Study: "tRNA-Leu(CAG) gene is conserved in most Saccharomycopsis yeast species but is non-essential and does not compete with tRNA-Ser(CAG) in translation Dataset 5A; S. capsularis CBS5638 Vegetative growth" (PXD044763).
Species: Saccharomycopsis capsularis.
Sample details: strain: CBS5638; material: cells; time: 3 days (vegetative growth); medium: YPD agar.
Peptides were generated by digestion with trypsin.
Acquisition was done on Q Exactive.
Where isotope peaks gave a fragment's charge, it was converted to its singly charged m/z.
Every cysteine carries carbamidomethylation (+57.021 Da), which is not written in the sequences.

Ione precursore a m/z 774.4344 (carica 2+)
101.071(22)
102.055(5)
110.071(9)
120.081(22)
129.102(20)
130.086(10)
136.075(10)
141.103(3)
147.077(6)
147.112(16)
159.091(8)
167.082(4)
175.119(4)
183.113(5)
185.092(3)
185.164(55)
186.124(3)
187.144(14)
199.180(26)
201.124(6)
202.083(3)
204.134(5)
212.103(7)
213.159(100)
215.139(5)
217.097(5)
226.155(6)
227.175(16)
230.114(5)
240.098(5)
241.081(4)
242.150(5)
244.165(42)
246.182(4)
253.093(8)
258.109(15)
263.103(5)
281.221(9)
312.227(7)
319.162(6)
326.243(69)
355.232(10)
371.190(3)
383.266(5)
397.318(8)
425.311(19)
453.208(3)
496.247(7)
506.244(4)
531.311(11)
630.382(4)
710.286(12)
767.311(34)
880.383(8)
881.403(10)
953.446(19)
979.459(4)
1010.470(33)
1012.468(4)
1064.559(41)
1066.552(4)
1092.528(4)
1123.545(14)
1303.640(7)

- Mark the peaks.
  147.112 -> y1 +K, 244.165 -> y2 +P, 496.247 -> y4 +HD, 953.446 -> y8, 1010.470 -> y9 +G, 1123.545 -> y10 +I, 227.175 -> b2 +LL, 326.243 -> b3 +V, 425.311 -> b4 +V, 129.102 -> y1-H2O, 130.086 -> y1-NH3, 226.155 -> y2-H2O, 199.180 -> a2, 397.318 -> a4, 312.227 -> internal LVV, 453.208 -> internal SIHD, 710.286 -> internal PCSIHD, 110.071 -> H immonium

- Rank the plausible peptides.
  1. LLVVIGPCSIHDPK (0.99)

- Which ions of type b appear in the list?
  b2, b3 and b4.

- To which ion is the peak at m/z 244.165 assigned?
  What appears at m/z 244.165 is y2, namely the last 2 residues (PK), charge 1+.

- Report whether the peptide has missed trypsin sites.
  There are none.

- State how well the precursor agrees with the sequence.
  The error is +0.1 ppm relative to the theoretical m/z of 774.4343.